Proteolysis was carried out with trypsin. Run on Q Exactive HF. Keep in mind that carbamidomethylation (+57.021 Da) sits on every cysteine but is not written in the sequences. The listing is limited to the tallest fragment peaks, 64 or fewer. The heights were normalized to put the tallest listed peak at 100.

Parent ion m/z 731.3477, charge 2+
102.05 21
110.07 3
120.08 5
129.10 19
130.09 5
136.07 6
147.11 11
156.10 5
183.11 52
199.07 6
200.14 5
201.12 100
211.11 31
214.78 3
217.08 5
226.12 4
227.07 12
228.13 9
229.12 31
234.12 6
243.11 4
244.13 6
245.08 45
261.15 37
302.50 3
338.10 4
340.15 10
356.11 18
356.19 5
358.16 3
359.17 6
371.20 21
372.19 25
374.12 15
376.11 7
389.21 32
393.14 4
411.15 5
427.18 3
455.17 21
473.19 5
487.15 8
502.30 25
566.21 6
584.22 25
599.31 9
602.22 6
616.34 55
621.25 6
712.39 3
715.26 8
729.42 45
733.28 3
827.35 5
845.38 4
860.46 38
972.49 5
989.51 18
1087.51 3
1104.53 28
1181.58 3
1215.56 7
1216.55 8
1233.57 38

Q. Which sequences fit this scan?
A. EVEDEMLNIQNK
Confidence: 99%
Alternative assignments: -

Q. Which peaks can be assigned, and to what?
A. a(1) = 102.05, y(1)-H2O = 129.10, y(1)-NH3 = 130.09, y(1) = 147.11, int. LN-CO = 200.14, a(2) = 201.12, b(2)-H2O = 211.11, int. ED-CO = 217.08, int. ED-H2O = 227.07, int. LN = 228.13, b(2) = 229.12, int. QN = 243.11, y(2)-NH3 = 244.13, int. ED = 245.08, y(2) = 261.15, b(3)-H2O = 340.15, int. EDE-H2O = 356.11, int. NIQ = 356.19, b(3) = 358.16, int. MLN = 359.17, y(3)-H2O = 371.20, y(3)-NH3 = 372.19, int. EDE = 374.12, int. DEM = 376.11, y(3) = 389.21, b(4)-H2O = 455.17, b(4) = 473.19, y(4) = 502.30, b(5)-H2O = 584.22, y(5)-NH3 = 599.31, b(5) = 602.22, y(5) = 616.34, y(6)-NH3 = 712.39, b(6)-H2O = 715.26, y(6) = 729.42, y(7) = 860.46, y(8) = 989.51, y(9)-NH3 = 1087.51, y(9) = 1104.53, y(10)-H2O = 1215.56, y(10)-NH3 = 1216.55, y(10) = 1233.57

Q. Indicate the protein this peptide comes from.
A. Tubulin beta chain (100113958, A0A7M7LMH5), residues 325 to 336.

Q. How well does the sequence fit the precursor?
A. The computed m/z is 731.3481; the error is therefore -0.6 ppm.